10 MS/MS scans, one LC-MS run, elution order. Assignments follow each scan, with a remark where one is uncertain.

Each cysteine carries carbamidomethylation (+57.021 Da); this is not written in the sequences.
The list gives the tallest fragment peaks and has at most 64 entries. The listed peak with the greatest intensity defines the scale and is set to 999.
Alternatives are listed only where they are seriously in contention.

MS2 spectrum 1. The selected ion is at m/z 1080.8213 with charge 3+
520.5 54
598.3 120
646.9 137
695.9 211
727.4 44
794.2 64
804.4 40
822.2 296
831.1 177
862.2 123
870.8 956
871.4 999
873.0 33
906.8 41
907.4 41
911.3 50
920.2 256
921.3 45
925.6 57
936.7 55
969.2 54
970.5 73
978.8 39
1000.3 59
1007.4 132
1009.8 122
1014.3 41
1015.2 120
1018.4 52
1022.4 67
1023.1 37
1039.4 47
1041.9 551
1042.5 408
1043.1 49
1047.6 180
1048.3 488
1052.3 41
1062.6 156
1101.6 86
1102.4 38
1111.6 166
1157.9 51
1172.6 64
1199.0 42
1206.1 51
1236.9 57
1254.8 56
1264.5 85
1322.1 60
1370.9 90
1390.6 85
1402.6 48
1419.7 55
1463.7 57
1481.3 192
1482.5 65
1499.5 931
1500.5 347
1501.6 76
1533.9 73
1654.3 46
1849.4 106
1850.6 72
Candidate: YGGS[+79.9663]VGSRSSPPATDPGPVPSS[+79.9663]PSQEPPTKR selected as M+1
Estimated confidence: 40%
Close rivals: YGGSVGSRSS[+79.9663]PPATDPGPVPSS[+79.9663]PSQEPPTKR selected as M+1 (20%); YGGSVGS[+79.9663]RSSPPATDPGPVPSS[+79.9663]PSQEPPTKR selected as M+1 (10%); YGGS[+79.9663]VGSRSSPPATDPGPVPS[+79.9663]SPSQEPPTKR selected as M+1 (5%); none of these (25%)
The peaks do not settle the modification site.
Fragment matches for the leading candidate: y9(2+) 520.5, y5 598.3, y12-98(2+) or y18-18(3+) 646.9, y12(2+) 695.9, y6 727.4, y15(2+) or y16-98(2+) 822.2, y16-18(2+) or y16-17(2+) 862.2, y16(2+) 871.4, b10-98 920.2, b10-98+i 921.3, y18(2+) 978.8, b10-18 1000.3, y29(3+) 1007.4, b10 1018.4, y9 1039.4, prec-98(3+) 1047.6, b22-98(2+) 1052.3, y21-98(2+) or y20(2+) 1062.6, y21(2+) 1111.6, y12 1390.6, y28(2+) or b15-18 1481.3, b15 1499.5, b15+i 1500.5

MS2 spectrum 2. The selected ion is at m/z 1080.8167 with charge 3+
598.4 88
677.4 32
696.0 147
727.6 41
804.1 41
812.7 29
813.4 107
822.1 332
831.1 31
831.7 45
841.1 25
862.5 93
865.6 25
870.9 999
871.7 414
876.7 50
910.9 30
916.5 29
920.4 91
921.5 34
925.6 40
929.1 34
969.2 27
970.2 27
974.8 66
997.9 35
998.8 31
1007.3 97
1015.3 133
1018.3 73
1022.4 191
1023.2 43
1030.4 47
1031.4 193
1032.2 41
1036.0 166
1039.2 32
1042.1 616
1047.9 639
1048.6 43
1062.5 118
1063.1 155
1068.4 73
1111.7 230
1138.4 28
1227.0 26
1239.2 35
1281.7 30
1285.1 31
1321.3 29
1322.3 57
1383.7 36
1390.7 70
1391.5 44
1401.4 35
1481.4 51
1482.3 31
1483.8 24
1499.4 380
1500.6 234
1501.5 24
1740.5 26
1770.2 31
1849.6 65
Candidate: YGGSVGSRSS[+79.9663]PPATDPGPVPSS[+79.9663]PSQEPPTKR selected as M+1
Estimated confidence: 25%
Close rivals: YGGS[+79.9663]VGSRSSPPATDPGPVPSS[+79.9663]PSQEPPTKR selected as M+1 (25%); YGGSVGS[+79.9663]RSSPPATDPGPVPSS[+79.9663]PSQEPPTKR selected as M+1 (10%); YGGSVGSRSS[+79.9663]PPATDPGPVPS[+79.9663]SPSQEPPTKR selected as M+1 (5%); none of these (35%)
The peaks do not settle the modification site.
Fragment matches for the leading candidate: y5 598.4, y12(2+) 696.0, y15-18(2+) 813.4, y16-98(2+) or y15(2+) 822.1, y16(2+) 870.9, b19-98(2+) 876.7, b10-98 920.4, b10-98+i 921.5, y29(3+) 1007.3, b10 1018.3, y9-17 or b30(3+) 1022.4, prec-98(3+) 1047.9, y21-98(2+) 1062.5, y20(2+) 1063.1, y21(2+) 1111.7, b27-98(2+) 1321.3, y12 1390.7, b15 1499.4, b15+i 1500.6

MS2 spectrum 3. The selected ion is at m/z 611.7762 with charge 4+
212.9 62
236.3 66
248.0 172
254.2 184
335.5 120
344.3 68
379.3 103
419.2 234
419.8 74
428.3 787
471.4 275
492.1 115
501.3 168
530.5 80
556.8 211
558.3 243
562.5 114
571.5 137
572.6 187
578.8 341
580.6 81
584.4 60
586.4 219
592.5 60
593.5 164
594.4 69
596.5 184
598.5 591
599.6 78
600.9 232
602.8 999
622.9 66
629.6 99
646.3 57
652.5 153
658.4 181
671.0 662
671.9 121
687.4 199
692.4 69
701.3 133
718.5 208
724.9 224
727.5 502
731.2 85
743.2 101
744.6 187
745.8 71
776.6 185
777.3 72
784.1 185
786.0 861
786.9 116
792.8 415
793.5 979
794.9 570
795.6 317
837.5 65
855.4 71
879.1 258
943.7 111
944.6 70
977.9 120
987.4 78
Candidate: RPAS[+79.9663]PSS[+79.9663]PEHLPATPAESPAQR selected as M+1
Estimated confidence: 35%
Close rivals: RPASPSS[+79.9663]PEHLPAT[+79.9663]PAESPAQR selected as M+1 (30%); RPAS[+79.9663]PSSPEHLPAT[+79.9663]PAESPAQR selected as M+1 (15%); RPAS[+79.9663]PS[+79.9663]SPEHLPATPAESPAQR selected as M+1 (5%); none of these (15%)
The peaks do not settle the modification site.
Fragment matches for the leading candidate: b2 254.2, y6(2+) 344.3, y8(2+) 428.3, y4 471.4, b4 492.1, y5 558.3, b17(3+) 629.6, y6 687.4, b13(2+) 744.6, b14-98(2+) 745.8, b14-18(2+) 786.0, b14(2+) 794.9, y8-18 837.5, y8 855.4, b16(2+) or y17-98(2+) 879.1, b17(2+) 943.7, b18-18(2+) 977.9

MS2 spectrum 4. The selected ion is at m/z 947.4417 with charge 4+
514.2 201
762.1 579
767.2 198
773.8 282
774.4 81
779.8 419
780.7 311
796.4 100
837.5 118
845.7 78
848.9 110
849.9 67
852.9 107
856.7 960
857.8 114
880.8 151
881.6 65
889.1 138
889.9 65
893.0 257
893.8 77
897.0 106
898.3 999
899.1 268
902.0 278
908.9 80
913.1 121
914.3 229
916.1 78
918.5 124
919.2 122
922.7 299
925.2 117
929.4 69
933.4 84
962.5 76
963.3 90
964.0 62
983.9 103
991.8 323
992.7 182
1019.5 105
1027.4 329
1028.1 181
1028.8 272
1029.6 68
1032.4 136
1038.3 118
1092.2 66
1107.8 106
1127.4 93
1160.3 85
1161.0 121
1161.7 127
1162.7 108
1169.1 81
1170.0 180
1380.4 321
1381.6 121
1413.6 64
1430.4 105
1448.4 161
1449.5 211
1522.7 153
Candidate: N[+0.9840]SPS[+79.9663]PKPMGTAQGDPGEAGTLPAPEAAGIRDTGSTQLK selected as M+1
Estimated confidence: 25%
Close rivals: NSPS[+79.9663]PKPMGTAQGDPGEAGTLPAPEAAGIRDTGSTQLK selected as M+2 (20%); NS[+79.9663]PSPKPMGTAQGDPGEAGTLPAPEAAGIRDTGSTQLK selected as M+2 (20%); NSPS[+79.9663]PKPMGTAQGDPGEAGTLPAPEAAGIRDTGSTQ[+0.9840]LK selected as M+1 (10%); none of these (25%)
Fragment matches for the leading candidate: y24(3+) 779.8, y17(2+) 856.7, y18(2+) 913.1, y19(2+) 964.0, y20(2+) 991.8, y21(2+) 1027.4, y32(3+) 1032.4, b21(2+) or b33-98(3+) 1038.3, y22(2+) 1092.2, b24-18(2+) 1161.7, y24(2+) 1169.1, b14 1449.5

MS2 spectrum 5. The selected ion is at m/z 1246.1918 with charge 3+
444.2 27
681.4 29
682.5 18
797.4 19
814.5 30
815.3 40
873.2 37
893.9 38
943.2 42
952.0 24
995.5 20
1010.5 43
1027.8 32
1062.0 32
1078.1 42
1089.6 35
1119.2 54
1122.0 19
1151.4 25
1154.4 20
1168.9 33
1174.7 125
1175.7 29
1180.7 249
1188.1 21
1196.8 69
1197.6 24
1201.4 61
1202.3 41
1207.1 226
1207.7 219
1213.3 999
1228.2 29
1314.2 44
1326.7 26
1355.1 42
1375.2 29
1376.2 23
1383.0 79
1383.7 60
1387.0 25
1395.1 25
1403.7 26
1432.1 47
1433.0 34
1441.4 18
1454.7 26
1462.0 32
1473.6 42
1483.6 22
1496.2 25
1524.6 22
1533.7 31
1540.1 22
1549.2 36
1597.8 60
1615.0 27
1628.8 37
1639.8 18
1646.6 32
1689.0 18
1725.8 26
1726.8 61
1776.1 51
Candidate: NAVGTEWDIPRNES[+79.9663]SDS[+79.9663]ALGDSESEDTGPDIRR selected as M+1
Estimated confidence: 25%
Close rivals: NAVGTEWDIPRNESS[+79.9663]DS[+79.9663]ALGDSESEDTGPDIRR selected as M+1 (20%); NAVGTEWDIPRNES[+79.9663]SDSALGDSES[+79.9663]EDTGPDIRR selected as M+1 (15%); NAVGTEWDIPRNESS[+79.9663]DSALGDSES[+79.9663]EDTGPDIRR selected as M+1 (10%); none of these (30%)
The peaks do not settle the modification site.
Fragment matches for the leading candidate: y3 444.2, y12(2+) 681.4, y7 814.5, b8 873.2, y17-98(2+) 893.9, y32(3+) 1207.7, prec-98(3+) 1213.3, y24-98(2+) 1326.7, b25-98(2+) 1355.1, y25-98(2+) 1383.0, y25(2+) 1432.1, b29-98(2+) 1540.1, b30-98(2+) 1597.8, y15-18 1628.8

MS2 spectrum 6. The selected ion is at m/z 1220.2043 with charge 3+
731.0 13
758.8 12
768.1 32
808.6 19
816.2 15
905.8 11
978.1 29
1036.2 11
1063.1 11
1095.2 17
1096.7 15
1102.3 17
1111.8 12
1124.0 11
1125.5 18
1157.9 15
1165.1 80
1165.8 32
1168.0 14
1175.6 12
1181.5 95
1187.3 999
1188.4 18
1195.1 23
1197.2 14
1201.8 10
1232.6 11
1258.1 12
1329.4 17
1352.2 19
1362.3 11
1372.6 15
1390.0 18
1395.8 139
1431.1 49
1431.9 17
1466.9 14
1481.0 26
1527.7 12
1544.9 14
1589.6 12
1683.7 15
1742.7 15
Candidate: SVS[+79.9663]KESVASMGADSGDDFASDGSSSREDLSSQLLR selected as M+1
Estimated confidence: 40%
Close rivals: S[+79.9663]VSKESVASMGADSGDDFASDGSSSREDLSSQLLR selected as M+1 (30%); SVSKES[+79.9663]VASMGADSGDDFASDGSSSREDLSSQLLR selected as M+1 (15%)
The peaks do not settle the modification site.
From protein: Golgin subfamily A member 1 (Golga1, Q9CW79) | Position in protein: 28-62 | Species: Mus musculus
Fragment matches for the leading candidate: y14(2+) 768.1, y18(2+) 978.1, y22(2+) 1165.1, prec-98(3+) 1187.3, y27(2+) 1395.8, y28(2+) 1431.1, y29(2+) 1481.0

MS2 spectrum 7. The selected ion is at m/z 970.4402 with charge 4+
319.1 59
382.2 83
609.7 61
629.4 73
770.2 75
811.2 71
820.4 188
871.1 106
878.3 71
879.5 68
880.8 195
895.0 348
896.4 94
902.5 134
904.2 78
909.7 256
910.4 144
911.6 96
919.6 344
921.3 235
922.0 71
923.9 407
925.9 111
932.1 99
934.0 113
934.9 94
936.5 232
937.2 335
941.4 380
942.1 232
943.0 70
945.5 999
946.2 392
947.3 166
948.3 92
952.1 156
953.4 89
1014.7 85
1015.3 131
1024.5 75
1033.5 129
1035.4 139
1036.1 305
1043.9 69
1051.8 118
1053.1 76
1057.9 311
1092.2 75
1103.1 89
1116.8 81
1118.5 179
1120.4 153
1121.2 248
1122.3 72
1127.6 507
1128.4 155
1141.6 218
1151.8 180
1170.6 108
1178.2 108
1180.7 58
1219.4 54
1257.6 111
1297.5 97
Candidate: ADGPS[+79.9663]SLEDSLSRQDGLEGQSQVALSHSEALEAEER selected as M+1
Estimated confidence: 40%
Close rivals: ADGPSS[+79.9663]LEDSLSRQDGLEGQSQVALSHSEALEAEER selected as M+1 (35%); ADGPSS[+79.9663]LEDSLSRQ[+0.9840]DGLEGQSQVALSHSEALEAEER (5%); ADGPSSLEDSLS[+79.9663]RQDGLEGQSQVALSHSEALEAEER selected as M+1 (5%)
From protein: Centrosomal protein of 72 kDa (Cep72, Q9D3R3) | Position in protein: 355-390 | Species: Mus musculus
Fragment matches for the leading candidate: y11(2+) 629.4, y16(2+) 878.3, y24(3+) 880.8, y25(3+) 909.7, b10-98 941.4, y28(3+) 1014.7, y9 1033.5, y19(2+) 1035.4, y29(3+) 1057.9, y20(2+) 1092.2, y21(2+) or b22-98(2+) 1120.4, b12-98 1141.6, y10 1170.6, y22(2+) 1178.2, b23(2+) 1219.4, y11 1257.6, b13-98 1297.5

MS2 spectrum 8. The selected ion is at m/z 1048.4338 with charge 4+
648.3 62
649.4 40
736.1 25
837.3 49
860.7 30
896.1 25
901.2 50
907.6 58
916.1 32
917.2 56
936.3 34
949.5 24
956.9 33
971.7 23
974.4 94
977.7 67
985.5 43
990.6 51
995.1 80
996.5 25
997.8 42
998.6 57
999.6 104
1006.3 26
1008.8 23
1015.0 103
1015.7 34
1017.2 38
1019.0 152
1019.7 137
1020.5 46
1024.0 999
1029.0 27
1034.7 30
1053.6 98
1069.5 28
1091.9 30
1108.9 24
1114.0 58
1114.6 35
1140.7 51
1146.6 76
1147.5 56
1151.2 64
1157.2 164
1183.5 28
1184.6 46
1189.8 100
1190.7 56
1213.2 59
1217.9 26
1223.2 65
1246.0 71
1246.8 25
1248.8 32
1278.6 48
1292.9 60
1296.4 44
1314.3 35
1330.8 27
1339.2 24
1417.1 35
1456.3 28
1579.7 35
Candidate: not identified

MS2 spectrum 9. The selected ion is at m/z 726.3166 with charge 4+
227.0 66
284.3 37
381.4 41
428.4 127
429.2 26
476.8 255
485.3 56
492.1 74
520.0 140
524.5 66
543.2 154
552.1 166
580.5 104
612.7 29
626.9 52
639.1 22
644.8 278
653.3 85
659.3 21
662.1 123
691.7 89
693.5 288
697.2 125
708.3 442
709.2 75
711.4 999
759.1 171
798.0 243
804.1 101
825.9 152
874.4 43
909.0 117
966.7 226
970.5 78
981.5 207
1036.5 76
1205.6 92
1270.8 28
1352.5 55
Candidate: KS[+79.9663]PVFSDEDS[+79.9663]DLDFDIGKLEQQTK selected as M+1
Estimated confidence: 60%
Close rivals: KS[+79.9663]PVFS[+79.9663]DEDSDLDFDIGKLEQQTK selected as M+1 (15%); KS[+79.9663]PVFSDEDSDLDFDIGKLEQQT[+79.9663]K selected as M+1 (10%); none of these (15%)
The peaks do not settle the modification site.
From protein: U3 small nucleolar ribonucleoprotein protein MPP10 (Mphosph10, Q810V0) | Position in protein: 163-186 | Species: Mus musculus
Fragment matches for the leading candidate: b8-18(2+) 476.8, b4 492.1, b9(2+) 543.2, y10(2+) 580.5, b10(2+) 626.9, y16(3+) 644.8, b12-98(2+) 691.7, y18-98(3+) 693.5, b6-18 708.3, b6-18+i 709.2, y12(2+) 711.4, y13-18(2+) 759.1, b13(2+) or y20-18(3+) 798.0, y20(3+) 804.1, y14(2+) 825.9, y7 874.4, y15(2+) 909.0, y16(2+) 966.7, b8 970.5, y20(2+) 1205.6

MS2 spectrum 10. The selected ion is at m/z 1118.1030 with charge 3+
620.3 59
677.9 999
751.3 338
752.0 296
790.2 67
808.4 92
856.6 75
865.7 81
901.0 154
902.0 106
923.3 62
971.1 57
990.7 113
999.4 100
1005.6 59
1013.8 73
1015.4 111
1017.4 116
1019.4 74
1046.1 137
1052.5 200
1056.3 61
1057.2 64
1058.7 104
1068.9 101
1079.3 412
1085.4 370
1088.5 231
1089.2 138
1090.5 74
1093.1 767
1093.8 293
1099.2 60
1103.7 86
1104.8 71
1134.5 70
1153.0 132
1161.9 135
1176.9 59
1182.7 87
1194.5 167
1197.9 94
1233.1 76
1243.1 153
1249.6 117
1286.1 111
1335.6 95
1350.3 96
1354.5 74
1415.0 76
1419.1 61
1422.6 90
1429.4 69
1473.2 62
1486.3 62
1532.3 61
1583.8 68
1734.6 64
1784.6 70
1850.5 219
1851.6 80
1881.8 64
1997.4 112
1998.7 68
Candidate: GNVETS[+79.9663]S[+79.9663]EDEDDLADLFPEEPGFEHAWR selected as M+1
Estimated confidence: 30%
Close rivals: GNVET[+79.9663]S[+79.9663]SEDEDDLADLFPEEPGFEHAWR selected as M+1 (25%); GNVET[+79.9663]SS[+79.9663]EDEDDLADLFPEEPGFEHAWR selected as M+1 (20%); GN[+0.9840]VET[+79.9663]SS[+79.9663]EDEDDLADLFPEEPGFEHAWR (15%)
From protein: ESF1 homolog (Esf1, Q3V1V3) | Position in protein: 301-328 | Species: Mus musculus
Fragment matches for the leading candidate: y11(2+) 677.9, y12(2+) 751.3, y14(2+) 865.7, y15(2+) 901.0, y8 or b17(2+) 999.4, y17(2+) 1015.4, b9 1079.3, prec-98(3+) 1085.4, y20(2+) 1194.5, y11 1354.5, b16 1850.5, b16+i 1851.6, b17 1997.4

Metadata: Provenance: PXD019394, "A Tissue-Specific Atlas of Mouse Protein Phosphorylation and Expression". Sample: Mus musculus. Sample conditions: run type: fraction series; material: testis; extract: phosphopeptides, SCX-IMAC enrichment; fraction: 9. The proteins had been digested by trypsin. Instrument = LTQ Orbitrap; fragmentation = CID. Low-resolution MS/MS; allow 0.5 m/z on fragment masses.